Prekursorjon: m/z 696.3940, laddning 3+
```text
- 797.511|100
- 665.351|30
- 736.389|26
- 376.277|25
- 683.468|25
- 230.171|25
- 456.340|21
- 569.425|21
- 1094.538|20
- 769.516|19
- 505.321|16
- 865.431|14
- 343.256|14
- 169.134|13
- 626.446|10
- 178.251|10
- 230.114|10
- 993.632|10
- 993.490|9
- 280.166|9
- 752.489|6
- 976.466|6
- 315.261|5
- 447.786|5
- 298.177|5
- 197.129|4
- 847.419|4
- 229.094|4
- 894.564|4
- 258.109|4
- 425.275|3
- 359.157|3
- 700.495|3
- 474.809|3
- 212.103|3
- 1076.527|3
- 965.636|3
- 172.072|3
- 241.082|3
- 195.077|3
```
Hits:
* [+229.1629]-IIIGGNPVTQEAC[+57.0215]EK[+229.1629] (very high, 99%)
Precursor mass error: +5.0 ppm
Bonds covered: 14 of 14
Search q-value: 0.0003
From protein: Cobalamin B12-binding domain protein (Dhaf_1835, B8FQI7)
Protein positions: 176-190
Neutral mass: 2086.160 Da
Order taken from the database: none
Fragment matches: internal PV-CO = 169.134; internal GN = 172.072; internal PV = 197.129; internal NP = 212.103; internal GGN = 229.094; internal TQ = 230.114; cleaved tag = 230.171; internal QE = 258.109; internal PVT-H2O = 280.166; internal PVT = 298.177; a1 = 315.261; b1 = 343.256; internal TQE = 359.157; y1 = 376.277; b2 = 456.340; y2 = 505.321; b3 = 569.425; b4 = 626.446; y3 = 665.351; b5 = 683.468; y4 = 736.389; a6 = 769.516; b6 = 797.511; y5-H2O = 847.419; y5 = 865.431; b7 = 894.564; a8 = 965.636; y6-NH3 = 976.466; y6 = 993.490; b8 = 993.632; y7-H2O = 1076.527; y7 = 1094.538

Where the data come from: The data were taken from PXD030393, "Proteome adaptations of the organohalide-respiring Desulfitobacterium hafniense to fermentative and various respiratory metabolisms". The biological source of the sample is Desulfitobacterium hafniense DCB-2. The proteins were cleaved with trypsin. Data were collected with HCD fragmentation on Orbitrap Fusion Lumos.